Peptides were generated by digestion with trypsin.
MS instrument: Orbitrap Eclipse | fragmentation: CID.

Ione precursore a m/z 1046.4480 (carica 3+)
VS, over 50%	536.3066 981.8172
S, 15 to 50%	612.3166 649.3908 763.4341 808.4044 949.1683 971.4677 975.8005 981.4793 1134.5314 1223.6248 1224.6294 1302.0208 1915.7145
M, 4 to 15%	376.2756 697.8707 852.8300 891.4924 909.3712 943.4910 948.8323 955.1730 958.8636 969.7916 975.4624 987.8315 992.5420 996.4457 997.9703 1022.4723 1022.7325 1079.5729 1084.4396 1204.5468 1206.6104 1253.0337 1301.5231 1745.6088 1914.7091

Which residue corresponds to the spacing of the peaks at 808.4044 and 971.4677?
A residue mass of 163.0633, that of tyrosine (Y), matches the observed gap of 163.0633.

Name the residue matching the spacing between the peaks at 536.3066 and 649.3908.
The separation is 113.0842, consistent with leucine or isoleucine (L/I) at residue mass 113.0841.

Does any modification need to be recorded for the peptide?
Yes, list a TMT 6/10/11-plex tag on the N-terminus, phosphorylation on S8, phosphorylation on S9, oxidation on M10, carbamidomethylation on C21 and a TMT 6/10/11-plex tag on K22.

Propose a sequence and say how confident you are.
(+229.16)-DVNSYYYS(+79.97)S(+79.97)M(+15.99)EGIGSSTQNIC(+57.02)K(+229.16) - very likely, 95%

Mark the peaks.
y1 +K(+229.16) 376.2756
y2 +C(+57.02) 536.3066
y3 +I 649.3908
y4 +N 763.4341
y5 +Q 891.4924
y6 +T 992.5420
y7 +S 1079.5729
y9 +GS 1223.6248
y9^2+ 612.3166
b5 808.4044
b6 +Y 971.4677
b7 +Y 1134.5314
b8 +S(+79.97) 1301.5231
b13 1914.7091
y9-NH3 1206.6104
y9 iso1 1224.6294
b13 iso1 1915.7145